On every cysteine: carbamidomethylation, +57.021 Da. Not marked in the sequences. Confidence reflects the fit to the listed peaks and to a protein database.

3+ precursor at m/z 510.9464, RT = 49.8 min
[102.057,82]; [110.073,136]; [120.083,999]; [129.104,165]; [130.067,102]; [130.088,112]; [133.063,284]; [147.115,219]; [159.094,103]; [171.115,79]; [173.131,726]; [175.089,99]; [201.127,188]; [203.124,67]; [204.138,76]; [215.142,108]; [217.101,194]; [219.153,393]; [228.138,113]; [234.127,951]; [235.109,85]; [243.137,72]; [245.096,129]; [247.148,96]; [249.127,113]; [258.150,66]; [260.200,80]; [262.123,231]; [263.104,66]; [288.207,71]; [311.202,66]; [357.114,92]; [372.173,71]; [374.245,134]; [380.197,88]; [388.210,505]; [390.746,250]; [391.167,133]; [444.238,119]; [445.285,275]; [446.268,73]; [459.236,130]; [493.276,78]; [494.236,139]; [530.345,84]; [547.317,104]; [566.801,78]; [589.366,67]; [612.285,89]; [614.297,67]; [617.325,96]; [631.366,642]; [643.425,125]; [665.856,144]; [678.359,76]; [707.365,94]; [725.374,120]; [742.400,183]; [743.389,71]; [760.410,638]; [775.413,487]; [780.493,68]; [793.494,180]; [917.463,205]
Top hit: SLPTFMHQSILEK - very likely
Mods: none; Elemental formula: C69H111N17O20S; Calculated mass: 1529.7912 Da; Precursor mass error: +17.1 ppm; Bonds covered: 5 of 12; Observed mass: 1529.817 Da; Order not fixed by the main ion series: S1-L2, F5-Q8, S9-E12
Assigned peaks: 120.08 F immonium | 173.13 a2 | 147.12 y1 | 201.13 b2 | 129.10 y1-H2O | 665.86 y11^2 | 110.07 H immonium | 444.24 y11^3 | 130.09 y1-NH3 | 617.33 y10^2 | 102.06 E immonium | 566.80 y9^2 | 589.37 y5 | 258.15 y2-H2O
Looks chimeric with: NFEWANLK, charge 2, m/z 511.27; its peaks: 260.20 y2 | 262.12 b2 | 374.25 y3 | 391.17 b3 | 445.29 y4 | 631.37 y5 | 760.41 y6

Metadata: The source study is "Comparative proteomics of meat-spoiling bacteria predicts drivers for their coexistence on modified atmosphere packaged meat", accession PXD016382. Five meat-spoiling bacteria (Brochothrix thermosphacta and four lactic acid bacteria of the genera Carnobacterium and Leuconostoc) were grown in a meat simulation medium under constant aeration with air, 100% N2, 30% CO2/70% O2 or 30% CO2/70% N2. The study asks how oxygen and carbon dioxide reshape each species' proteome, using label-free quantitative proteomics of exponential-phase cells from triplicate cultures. The sample: material: bacterial cells; medium: meat simulation medium; time: exponential growth phase. Cleavage enzyme: trypsin. These are HCD spectra acquired on Q Exactive HF-X.